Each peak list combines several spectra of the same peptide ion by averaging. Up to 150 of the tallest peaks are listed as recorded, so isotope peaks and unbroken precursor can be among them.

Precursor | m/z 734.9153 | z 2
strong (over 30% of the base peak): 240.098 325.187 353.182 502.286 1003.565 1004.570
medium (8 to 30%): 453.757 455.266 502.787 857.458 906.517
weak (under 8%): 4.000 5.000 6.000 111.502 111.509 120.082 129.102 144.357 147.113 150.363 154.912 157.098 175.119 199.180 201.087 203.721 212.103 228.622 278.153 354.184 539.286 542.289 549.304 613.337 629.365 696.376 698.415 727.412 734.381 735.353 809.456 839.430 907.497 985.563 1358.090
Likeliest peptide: Q[-17.0265]QLLPPLFSALMK
Confidence in the match: firm
Also possible: nothing close
Modified residues: cyclisation to pyroglutamate on Q1; Chemical formula: C70H113N15O17S; Monoisotopic mass: 1467.8160 Da; Source protein: Biodegradative arginine decarboxylase (adiA, P28629); Organism: Escherichia coli
Fragment assignments:
120.082 Imm-F
129.102 y1-18
147.113 y1
212.103 a2
240.098 b2
278.153 y2
325.187 a3
353.182 b3
354.184 b3 13C
453.757 y8^2
455.266 int PPLF
502.286 y9^2
502.787 y9^2 13C
542.289 int PPLFS
549.304 y5
613.337 int PPLFSA
629.365 int PLFSAL
696.376 y6
809.456 y7
906.517 y8
985.563 y9-18
1003.565 y9
1004.570 y9 13C

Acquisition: Biological source: Escherichia coli. Acquired with HCD fragmentation.